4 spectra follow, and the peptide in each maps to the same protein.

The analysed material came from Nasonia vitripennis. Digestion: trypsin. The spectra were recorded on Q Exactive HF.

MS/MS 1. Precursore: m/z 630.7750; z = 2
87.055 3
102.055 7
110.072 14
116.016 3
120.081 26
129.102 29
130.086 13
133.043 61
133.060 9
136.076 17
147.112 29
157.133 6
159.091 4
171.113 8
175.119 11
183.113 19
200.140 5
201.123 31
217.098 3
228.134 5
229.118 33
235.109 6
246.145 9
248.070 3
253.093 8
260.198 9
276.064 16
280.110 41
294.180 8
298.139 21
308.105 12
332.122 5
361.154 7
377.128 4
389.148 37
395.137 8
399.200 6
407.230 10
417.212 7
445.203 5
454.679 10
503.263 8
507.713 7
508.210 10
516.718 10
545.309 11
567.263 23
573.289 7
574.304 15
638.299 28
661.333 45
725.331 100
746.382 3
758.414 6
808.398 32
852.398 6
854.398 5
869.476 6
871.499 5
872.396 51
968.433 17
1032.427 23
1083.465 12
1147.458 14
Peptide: LDC(+57.02)FSAC(+57.02)M(+15.99)LK
ID confidence: very strong
Identified fragments: {"120.081": "F immonium", "129.102": "y1-H2O", "130.086": "y1-NH3", "133.043": "C(cam) immonium", "147.112": "y1", "201.123": "a2", "217.098": "int FS-H2O", "229.118": "b2", "235.109": "int FS", "248.070": "int DC(+57.02)-CO", "260.198": "y2", "276.064": "int DC(+57.02)", "280.110": "int C(+57.02)F-CO", "308.105": "int C(+57.02)F", "361.154": "a3", "377.128": "int C(+57.02)FS-H2O", "389.148": "b3", "395.137": "int C(+57.02)FS", "407.230": "y3", "503.263": "y4-CH4SO", "507.713": "y8-H2O++", "508.210": "y8-NH3++", "516.718": "y8++", "567.263": "y4", "574.304": "y5-CH4SO", "638.299": "y5", "661.333": "y6-CH4SO", "725.331": "y6", "808.398": "y7-CH4SO", "872.396": "y7", "968.433": "y8-CH4SO", "1032.427": "y8", "1147.458": "y9"}

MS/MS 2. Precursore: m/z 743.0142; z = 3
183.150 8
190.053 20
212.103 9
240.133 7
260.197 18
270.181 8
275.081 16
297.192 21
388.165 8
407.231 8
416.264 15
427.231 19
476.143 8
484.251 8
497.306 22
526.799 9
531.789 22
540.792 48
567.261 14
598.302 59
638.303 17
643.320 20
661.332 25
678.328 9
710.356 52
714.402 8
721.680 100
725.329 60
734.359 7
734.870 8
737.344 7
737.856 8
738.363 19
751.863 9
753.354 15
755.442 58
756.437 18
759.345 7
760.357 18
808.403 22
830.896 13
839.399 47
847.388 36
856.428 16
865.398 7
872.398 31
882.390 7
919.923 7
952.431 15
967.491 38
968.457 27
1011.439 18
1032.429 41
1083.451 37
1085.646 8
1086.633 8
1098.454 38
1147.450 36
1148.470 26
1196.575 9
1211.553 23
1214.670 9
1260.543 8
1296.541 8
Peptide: GGPINRDEKLDC(+57.02)FSAC(+57.02)M(+15.99)LK
ID confidence: very strong
Identified fragments: {"212.103": "b3", "260.197": "y2", "407.231": "y3", "484.251": "b9++", "531.789": "b10-H2O++", "540.792": "b10++", "567.261": "y4", "598.302": "b11++", "638.303": "y5", "661.332": "y6-CH4SO", "678.328": "b12++", "710.356": "b7", "721.680": "parent-CH4SO+++", "725.329": "y6", "737.344": "parent-NH3+++", "751.863": "b13++", "759.345": "y12++", "808.403": "y7-CH4SO", "830.896": "b15++", "839.399": "b8", "872.398": "y7", "967.491": "b9", "1032.429": "y8", "1083.451": "y9-CH4SO", "1147.450": "y9", "1260.543": "y10"}
Another precursor seems to contribute: NC(+57.02)LSEEFSEQSR, 2+, precursor 743.32. Ions: b2 275.081, b3 388.165, y6 753.354, y7 882.390, y8 1011.439, y10 1211.553

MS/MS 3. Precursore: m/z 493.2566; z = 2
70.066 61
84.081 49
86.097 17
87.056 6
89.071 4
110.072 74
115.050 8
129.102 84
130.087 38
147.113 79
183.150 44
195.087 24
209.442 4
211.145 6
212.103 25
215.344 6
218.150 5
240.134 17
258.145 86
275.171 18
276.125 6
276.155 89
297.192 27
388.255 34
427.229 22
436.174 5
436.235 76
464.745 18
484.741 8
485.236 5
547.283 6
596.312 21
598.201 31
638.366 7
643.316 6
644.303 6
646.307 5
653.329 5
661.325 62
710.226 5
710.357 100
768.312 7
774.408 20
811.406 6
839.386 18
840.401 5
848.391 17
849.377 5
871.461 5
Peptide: GGPINRDEK
ID confidence: very strong
Identified fragments: {"70.066": "P immonium", "84.081": "K-NH3 immonium", "86.097": "L/I immonium", "87.056": "a2", "115.050": "b2", "129.102": "y1-H2O", "130.087": "y1-NH3", "147.113": "y1", "183.150": "int PI-CO", "211.145": "int PI", "212.103": "b3", "258.145": "y2-H2O", "276.155": "y2", "427.229": "y7-H2O++", "436.235": "y7++", "464.745": "y8++", "484.741": "parent-NH3++", "547.283": "y4", "596.312": "int PINRD", "643.316": "y5-H2O", "644.303": "y5-NH3", "661.325": "y5", "710.357": "b7", "774.408": "y6", "871.461": "y7"}
Another precursor seems to contribute: HGC(+57.02)QDIGAK, 2+, precursor 493.23. Ions: b2 195.087, y2 218.150, y3 275.171, y4 388.255, b5 598.201, b7 768.312, y8 848.391

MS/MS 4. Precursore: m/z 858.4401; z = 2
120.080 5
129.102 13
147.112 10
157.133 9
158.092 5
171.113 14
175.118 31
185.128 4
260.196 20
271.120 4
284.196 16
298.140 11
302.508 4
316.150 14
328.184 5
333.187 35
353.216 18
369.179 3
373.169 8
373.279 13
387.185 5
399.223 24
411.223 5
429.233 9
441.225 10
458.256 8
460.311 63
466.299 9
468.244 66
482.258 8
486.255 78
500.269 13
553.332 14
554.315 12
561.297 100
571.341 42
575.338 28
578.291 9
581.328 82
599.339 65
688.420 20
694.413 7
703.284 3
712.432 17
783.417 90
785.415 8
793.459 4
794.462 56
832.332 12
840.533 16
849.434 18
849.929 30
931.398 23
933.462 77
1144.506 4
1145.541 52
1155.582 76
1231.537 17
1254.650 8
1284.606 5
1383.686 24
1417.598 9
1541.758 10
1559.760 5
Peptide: IGIMRPDGSIDVESAR
ID confidence: very strong
Identified fragments: {"158.092": "y1-NH3", "171.113": "b2", "175.118": "y1", "284.196": "b3", "298.140": "int SID-H2O", "316.150": "int SID", "328.184": "int IDV", "333.187": "y3", "373.169": "int DGSI", "387.185": "int VESA", "458.256": "int GIMR", "553.332": "b5-H2O", "554.315": "b5-NH3", "561.297": "y5", "571.341": "b5", "578.291": "b11++", "783.417": "b7", "849.434": "parent-H2O++", "849.929": "parent-NH3++", "933.462": "y9", "1145.541": "y11", "1155.582": "b11", "1254.650": "b12", "1284.606": "y12-NH3", "1383.686": "b13", "1541.758": "b15"}

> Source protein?
Putative odorant binding protein 26 (OBP26, G8B1N1).

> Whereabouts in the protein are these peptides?
GGPINRDEK (52-60), GGPINRDEKLDCFSACMLK (52-70), LDCFSACMLK (61-70), IGIMRPDGSIDVESAR (72-87).

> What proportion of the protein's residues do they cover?
covered=35; length=136 residues; coverage=26%